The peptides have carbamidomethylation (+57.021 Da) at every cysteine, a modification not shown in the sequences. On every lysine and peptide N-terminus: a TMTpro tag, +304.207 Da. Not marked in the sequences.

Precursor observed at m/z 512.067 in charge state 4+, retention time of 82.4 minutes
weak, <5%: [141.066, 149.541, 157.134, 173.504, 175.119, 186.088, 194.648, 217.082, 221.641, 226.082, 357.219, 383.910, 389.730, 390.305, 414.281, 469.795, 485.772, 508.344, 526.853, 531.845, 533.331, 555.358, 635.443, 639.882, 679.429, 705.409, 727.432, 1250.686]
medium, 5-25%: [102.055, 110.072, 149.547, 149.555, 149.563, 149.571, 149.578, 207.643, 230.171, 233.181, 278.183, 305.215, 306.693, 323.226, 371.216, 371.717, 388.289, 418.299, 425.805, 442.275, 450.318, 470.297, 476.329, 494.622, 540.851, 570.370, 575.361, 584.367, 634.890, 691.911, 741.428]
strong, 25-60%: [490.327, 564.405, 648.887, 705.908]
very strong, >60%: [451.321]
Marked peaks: y1 at 451.321, y2 at 564.405, y3 at 635.443, b1 at 418.299, b2²⁺ at 425.805, b3²⁺ at 490.327, b4²⁺ at 540.851, b5²⁺ at 584.367, b6²⁺ at 648.887, b7²⁺ at 705.908, b8²⁺ at 741.428, b4-H2O²⁺ at 531.845, b5-H2O²⁺ at 575.361, b6-H2O²⁺ at 639.882, a1 at 390.305, int(NA) at 186.088, int(SE) at 217.082, Imm-E at 102.055, whole tag at 305.215
Putative peptide: LKETSENALK
ID confidence: 99%
Formula: C72[13C]21H160N16[15N]6O27
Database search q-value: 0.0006
Species: Mus musculus

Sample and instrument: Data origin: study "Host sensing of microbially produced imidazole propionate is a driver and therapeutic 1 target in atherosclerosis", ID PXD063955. Source species: Mus musculus. The protease used was trypsin. Instrument: Orbitrap Fusion, HCD.